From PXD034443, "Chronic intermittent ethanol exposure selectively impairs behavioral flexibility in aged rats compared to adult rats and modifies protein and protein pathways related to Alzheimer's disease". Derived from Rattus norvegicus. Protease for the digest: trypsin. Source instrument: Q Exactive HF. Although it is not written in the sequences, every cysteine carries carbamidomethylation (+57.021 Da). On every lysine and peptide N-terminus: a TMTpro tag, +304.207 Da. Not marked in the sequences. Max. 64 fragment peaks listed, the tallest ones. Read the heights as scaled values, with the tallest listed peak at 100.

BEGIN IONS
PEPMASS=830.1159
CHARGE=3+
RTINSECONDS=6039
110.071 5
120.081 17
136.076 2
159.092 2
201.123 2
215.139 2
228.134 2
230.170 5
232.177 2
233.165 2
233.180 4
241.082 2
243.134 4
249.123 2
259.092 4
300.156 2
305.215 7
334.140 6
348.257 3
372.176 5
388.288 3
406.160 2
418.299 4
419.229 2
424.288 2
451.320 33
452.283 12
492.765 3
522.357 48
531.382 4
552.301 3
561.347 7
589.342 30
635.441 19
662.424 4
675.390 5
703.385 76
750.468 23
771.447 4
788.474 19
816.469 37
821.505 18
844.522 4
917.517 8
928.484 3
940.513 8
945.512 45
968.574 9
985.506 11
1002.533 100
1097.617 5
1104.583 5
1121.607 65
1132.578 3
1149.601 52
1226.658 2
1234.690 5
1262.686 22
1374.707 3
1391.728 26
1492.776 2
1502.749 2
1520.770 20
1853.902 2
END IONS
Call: FHNLEGFLEEFADIAK - 99%
Modifications: only the fixed ones
Calculated mass: 2487.3295 Da
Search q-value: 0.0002
From protein: Chromodomain-helicase-DNA-binding protein 4 (Chd4, E9PU01)
Position in protein: 924-939
Precursor neutral mass: 2487.326 Da
Peak labels: 110.071 immonium H, 120.081 immonium F, 215.139 internal LE-CO, 228.134 internal NL, 241.082 internal EE-H2O, 243.134 internal LE, 259.092 internal EE, 300.156 internal LEG, 305.215 intact tag, 334.140 internal EGF, 372.176 internal LEE, 406.160 internal EEF, 424.288 a1, 451.320 y1, 452.283 b1, 492.765 b6-H2O++, 522.357 y2, 561.347 a2, 589.342 b2, 635.441 y3, 675.390 a3, 703.385 b3, 750.468 y4, 788.474 a4, 816.469 b4, 821.505 y5, 917.517 a5, 928.484 b5-NH3, 945.512 b5, 968.574 y6, 985.506 b6-NH3, 1002.533 b6, 1097.617 y7, 1121.607 a7, 1132.578 b7-NH3, 1149.601 b7, 1226.658 y8, 1234.690 a8, 1262.686 b8, 1374.707 b9-NH3, 1391.728 b9, 1492.776 a10, 1502.749 b10-H2O, 1520.770 b10, 1853.902 b13